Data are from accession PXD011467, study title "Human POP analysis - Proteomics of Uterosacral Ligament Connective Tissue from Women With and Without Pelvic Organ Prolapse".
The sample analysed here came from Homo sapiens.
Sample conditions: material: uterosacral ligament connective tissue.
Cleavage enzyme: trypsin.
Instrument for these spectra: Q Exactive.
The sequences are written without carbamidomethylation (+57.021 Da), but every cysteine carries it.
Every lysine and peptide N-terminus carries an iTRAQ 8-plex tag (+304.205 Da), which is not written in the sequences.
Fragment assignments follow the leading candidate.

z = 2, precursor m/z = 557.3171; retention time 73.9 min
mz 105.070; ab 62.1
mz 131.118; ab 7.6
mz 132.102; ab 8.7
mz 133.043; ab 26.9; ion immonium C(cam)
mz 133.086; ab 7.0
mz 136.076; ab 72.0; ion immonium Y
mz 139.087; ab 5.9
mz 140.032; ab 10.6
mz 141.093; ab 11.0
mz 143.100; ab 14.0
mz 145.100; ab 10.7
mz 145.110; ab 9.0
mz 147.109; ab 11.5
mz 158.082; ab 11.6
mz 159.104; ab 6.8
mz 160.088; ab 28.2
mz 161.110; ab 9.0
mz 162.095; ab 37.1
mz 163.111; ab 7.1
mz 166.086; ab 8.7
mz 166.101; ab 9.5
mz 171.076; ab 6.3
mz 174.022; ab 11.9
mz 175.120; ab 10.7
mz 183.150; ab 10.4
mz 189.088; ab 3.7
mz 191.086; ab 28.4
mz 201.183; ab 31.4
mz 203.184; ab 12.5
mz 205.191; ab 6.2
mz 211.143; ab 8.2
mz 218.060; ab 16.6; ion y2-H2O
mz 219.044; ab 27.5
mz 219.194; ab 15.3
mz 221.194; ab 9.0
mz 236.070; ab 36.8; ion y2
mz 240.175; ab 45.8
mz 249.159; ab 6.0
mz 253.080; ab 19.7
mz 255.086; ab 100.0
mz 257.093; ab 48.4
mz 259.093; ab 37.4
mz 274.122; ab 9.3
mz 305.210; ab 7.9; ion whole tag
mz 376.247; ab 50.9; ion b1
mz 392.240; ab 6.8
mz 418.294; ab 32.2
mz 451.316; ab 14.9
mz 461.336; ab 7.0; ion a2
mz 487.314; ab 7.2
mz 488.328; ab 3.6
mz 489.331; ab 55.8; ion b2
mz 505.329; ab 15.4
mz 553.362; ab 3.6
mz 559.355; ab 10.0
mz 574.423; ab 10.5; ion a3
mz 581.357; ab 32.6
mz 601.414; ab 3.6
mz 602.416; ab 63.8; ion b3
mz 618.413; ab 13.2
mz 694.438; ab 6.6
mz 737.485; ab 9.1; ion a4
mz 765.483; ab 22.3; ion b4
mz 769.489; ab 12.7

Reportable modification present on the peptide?
No modifications to list.

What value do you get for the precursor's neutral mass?
The neutral mass is 1112.620 Da, from (m/z − 1.00728) × 2.

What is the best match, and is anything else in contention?
ALLYLCG (0.95)

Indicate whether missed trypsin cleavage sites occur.
Missed sites: 0.